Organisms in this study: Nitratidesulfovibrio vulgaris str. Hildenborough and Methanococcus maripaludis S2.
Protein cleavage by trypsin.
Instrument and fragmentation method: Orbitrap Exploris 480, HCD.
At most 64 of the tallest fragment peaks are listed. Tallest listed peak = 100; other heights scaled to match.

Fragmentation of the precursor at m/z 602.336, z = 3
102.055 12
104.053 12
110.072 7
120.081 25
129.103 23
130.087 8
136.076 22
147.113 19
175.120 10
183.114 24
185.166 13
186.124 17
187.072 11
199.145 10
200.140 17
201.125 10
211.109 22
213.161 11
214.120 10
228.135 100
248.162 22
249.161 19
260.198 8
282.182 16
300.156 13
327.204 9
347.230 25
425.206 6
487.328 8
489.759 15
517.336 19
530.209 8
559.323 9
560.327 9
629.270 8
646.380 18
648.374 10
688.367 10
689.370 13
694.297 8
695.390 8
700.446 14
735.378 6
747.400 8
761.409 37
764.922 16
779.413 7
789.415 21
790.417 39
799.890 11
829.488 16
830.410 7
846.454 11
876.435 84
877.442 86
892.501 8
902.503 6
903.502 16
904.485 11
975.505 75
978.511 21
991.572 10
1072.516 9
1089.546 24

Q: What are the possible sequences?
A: LYIRDTDVENVNILK [0.99]

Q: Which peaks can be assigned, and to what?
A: y1 (147.113), y2 (260.198), y4 (487.328), y6 (700.446), y7 (829.488), y13++ (764.922), y14++ (846.454), b7 (877.442), y1-H2O (129.103), y1-NH3 (130.087), a2 (249.161), imm(E) (102.055), imm(Y) (136.076)
Probable co-eluting peptide: EGLLTEGDLVR, 2+, precursor 601.33. Ions: y1 (175.120), b2 (187.072), b3 (300.156), y5 (559.323), y6 (688.367), y7 (789.415), y8 (902.503)